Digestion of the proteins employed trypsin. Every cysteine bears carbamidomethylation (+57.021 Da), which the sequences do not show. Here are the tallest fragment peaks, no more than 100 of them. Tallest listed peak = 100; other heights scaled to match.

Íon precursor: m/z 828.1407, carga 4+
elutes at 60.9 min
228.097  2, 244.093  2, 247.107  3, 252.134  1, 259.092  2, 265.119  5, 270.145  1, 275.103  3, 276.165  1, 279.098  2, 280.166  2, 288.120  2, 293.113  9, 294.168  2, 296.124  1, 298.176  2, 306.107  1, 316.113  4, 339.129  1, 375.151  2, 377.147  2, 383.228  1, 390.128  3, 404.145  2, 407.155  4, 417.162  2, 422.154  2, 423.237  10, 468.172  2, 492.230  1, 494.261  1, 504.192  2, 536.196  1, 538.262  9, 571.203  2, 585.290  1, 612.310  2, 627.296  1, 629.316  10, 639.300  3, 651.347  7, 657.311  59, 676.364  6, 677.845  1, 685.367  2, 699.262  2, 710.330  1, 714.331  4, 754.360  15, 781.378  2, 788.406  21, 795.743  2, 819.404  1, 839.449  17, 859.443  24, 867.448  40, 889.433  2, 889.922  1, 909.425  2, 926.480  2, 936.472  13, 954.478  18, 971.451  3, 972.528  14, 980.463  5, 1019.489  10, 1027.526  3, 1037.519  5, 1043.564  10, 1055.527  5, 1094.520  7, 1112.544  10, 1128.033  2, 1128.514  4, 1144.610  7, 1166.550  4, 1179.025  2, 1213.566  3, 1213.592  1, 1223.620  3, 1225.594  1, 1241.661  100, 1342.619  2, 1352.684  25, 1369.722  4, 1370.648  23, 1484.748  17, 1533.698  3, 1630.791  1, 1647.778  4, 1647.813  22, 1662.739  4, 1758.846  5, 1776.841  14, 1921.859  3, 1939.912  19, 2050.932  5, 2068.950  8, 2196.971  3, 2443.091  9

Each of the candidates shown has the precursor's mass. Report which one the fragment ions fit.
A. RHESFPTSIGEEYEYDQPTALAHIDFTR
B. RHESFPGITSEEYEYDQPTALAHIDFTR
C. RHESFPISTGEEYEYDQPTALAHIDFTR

The answer is C. Matched b and y ions per candidate: 26 for A, 24 for B and 28 for C.

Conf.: very strong, 99%
Fragment annotation: 244.093 int(DQ); 252.134 int(PTA-H2O); 259.092 int(EE); 265.119 int(EY-CO); 270.145 int(PTA); 275.103 int(EY-H2O); 276.165 y2; 279.098 int(YD); 280.166 int(PIS-H2O); 288.120 int(TGE); 293.113 int(EY); 294.168 b2; 298.176 int(PIS); 316.113 int(GEE); 375.151 int(STGE); 383.228 int(PTAL); 404.145 int(EEY-H2O); 407.155 int(YDQ); 417.162 int(TGEE); 422.154 int(EEY); 423.237 y3; 492.230 b4-H2O; 536.196 int(EYDQ); 538.262 y4; 571.203 int(YEYD); 585.290 int(PISTGE); 629.316 a5; 639.300 b5-H2O; 651.347 y5; 657.311 b5; 676.364 y12-H2O(2+); 685.367 y12(2+); 754.360 b6; 788.406 y6; 839.449 a7; 859.443 y7; 867.448 b7; 926.480 a8; 936.472 b8-H2O; 954.478 b8; 972.528 y8; 1027.526 a9; 1037.519 b9-H2O; 1043.564 y9; 1055.527 b9; 1112.544 b10; 1144.610 y10; 1241.661 y11; 1352.684 y12-NH3; 1369.722 y12; 1370.648 b12; 1484.748 y13; 1533.698 b13; 1630.791 y14-NH3; 1647.813 y14; 1662.739 b14; 1758.846 y15-H2O; 1776.841 y15; 1939.912 y16; 2050.932 y17-H2O; 2068.950 y17; 2443.091 y21